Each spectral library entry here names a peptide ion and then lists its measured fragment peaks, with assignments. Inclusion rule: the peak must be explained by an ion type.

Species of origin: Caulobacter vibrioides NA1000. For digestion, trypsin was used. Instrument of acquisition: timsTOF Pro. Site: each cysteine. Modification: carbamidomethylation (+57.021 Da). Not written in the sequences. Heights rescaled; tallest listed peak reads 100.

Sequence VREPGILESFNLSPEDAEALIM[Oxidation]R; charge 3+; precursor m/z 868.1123
322.153 6 y2
342.130 3 int(PED)
349.151 7 int(SFN)
435.238 4 y3
548.322 3 y4
572.273 3 y10-17^2+
619.354 7 y5
624.303 19 y11^2+
652.377 7 b6
669.859 6 b12-17^2+
737.467 7 a7
737.866 3 y13^2+
748.402 6 y6
765.461 11 b7
819.430 11 y7
883.434 3 b16-18^2+
894.508 12 b8
927.960 5 b17^2+
934.472 8 y8
1128.609 7 b10
1160.566 100 y10
1242.655 22 b11
1247.594 10 y11
1355.734 49 b12
1424.753 21 b13-18
1442.766 51 b13
2055.013 9 b19
Match confidence: 99%

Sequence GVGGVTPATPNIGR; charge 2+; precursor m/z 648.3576
214.116 1 b3
271.139 5 b4
315.167 2 int(GGVT)
325.189 2 int(PNI)
342.214 19 a5
369.214 2 int(VTPA)
370.209 10 b5
443.261 17 a6
453.245 11 b6-18
471.256 17 b6
539.297 1 y5-17
556.321 20 y5
561.305 1 y12-18^2+
639.350 11 b8
657.366 8 y6
722.386 2 b9-18
728.408 6 y7
740.394 5 b9
807.447 1 y8-18
825.459 100 y8
908.492 4 y9-18
926.505 47 y9
1025.585 6 y10
1139.621 6 y12
Match confidence: 99%

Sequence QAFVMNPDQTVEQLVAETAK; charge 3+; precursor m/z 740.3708
319.199 13 y3
329.161 8 b3-18
341.144 15 int(PDQ)
347.170 22 b3
429.215 27 b4-17
446.240 25 b4
448.241 19 y4
455.190 10 int(NPDQ)
519.278 62 y5
560.253 14 b5-17
577.278 29 b5
618.346 99 y6
670.305 10 int(PDQTVE)
673.316 15 b6-18
674.297 22 b6-17
691.323 67 b6
731.431 57 y7
756.391 10 y14-17^2+
842.462 11 y8-17
859.488 47 y8
885.387 13 b8-18
903.406 8 b8
970.520 13 y9-18
988.532 100 y9
1013.448 10 b9-18
1031.463 19 b9
1087.600 40 y10
1114.503 69 b10-18
1132.509 35 b10
1188.652 28 y11
1213.569 18 b11-18
1528.789 29 y14
Match confidence: 99%

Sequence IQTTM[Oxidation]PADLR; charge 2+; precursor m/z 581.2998
242.151 10 b2
288.203 60 y2
403.227 9 y3
571.322 100 y5
572.292 28 precursor-18^2+
718.355 16 y6
856.453 87 y8-64
920.457 70 y8
1030.512 37 y9-18
Match confidence: 99%